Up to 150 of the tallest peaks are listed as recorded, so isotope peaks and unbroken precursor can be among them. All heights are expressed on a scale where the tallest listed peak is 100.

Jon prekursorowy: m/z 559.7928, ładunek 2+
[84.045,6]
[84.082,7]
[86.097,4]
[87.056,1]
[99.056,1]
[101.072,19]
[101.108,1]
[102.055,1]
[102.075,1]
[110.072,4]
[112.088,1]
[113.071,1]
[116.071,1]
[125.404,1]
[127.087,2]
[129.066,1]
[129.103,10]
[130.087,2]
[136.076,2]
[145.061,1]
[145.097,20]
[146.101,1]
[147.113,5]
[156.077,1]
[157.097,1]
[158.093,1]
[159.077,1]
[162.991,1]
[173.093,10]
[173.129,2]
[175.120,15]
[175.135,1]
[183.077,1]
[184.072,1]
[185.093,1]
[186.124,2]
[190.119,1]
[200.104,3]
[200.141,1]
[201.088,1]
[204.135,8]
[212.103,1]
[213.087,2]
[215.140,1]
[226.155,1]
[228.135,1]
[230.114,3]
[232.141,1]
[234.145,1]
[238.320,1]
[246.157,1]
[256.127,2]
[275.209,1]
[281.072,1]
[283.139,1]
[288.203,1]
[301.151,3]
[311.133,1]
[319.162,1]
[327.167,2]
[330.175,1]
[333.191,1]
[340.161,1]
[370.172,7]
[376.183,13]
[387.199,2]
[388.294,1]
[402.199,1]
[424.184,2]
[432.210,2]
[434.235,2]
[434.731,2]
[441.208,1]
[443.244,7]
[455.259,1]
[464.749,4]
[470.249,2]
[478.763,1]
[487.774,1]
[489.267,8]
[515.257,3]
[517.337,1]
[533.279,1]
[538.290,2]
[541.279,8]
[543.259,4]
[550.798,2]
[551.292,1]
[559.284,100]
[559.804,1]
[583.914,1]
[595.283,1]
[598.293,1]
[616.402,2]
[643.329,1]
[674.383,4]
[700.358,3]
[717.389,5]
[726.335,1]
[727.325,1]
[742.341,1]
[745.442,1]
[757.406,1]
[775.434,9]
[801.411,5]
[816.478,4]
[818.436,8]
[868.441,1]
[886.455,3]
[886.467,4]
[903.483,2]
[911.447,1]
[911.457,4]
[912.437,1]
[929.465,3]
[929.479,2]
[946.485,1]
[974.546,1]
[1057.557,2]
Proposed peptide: TAQTGK[Carbamyl]IGDGK 0.90
Calculated monoisotopic mass: 1117.5728 Da
Precursor error: -1.5 ppm
Matched intensity: 37%
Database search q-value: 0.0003
Protein's organism: Enterobacter cloacae
Observed mass: 1117.571 Da
Peaks accounted for: 147.113 (y1), 204.135 (y2), 319.162 (y3), 376.183 (y4), 489.267 (y5), 717.389 (y7), 818.436 (y8), 946.485 (y9), 173.093 (b2), 301.151 (b3), 402.199 (b4), 129.103 (y1-H2O), 130.087 (y1-NH3), 186.124 (y2-H2O), 700.358 (y7-NH3), 801.411 (y8-NH3), 929.465 (y9-NH3), 464.749 (y9-H2O 2+), 283.139 (b3-H2O), 441.208 (b5-H2O), 145.097 (a2), 330.175 (internal-TGK[Carbamyl]), 84.045 (Imm-Q-NH3), 84.082 (Imm-K-NH3), 86.097 (Imm-L/I), 101.072 (Imm-Q), 101.108 (Imm-K), 102.075 (Imm-Q M+1), 146.101 (a2 M+1)

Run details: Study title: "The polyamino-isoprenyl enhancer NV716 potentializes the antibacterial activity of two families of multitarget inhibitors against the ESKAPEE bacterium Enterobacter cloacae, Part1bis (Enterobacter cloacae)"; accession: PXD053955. Taxon: Enterobacter cloacae. The sample: strain: ATCC 23355; material: cell lysate; extract: streptavidin enrichment of click-labelled proteins. The proteins underwent trypsin digestion. For these measurements the instrument was Q Exactive Plus. Charge deconvolution was applied to those fragments whose charge was readable.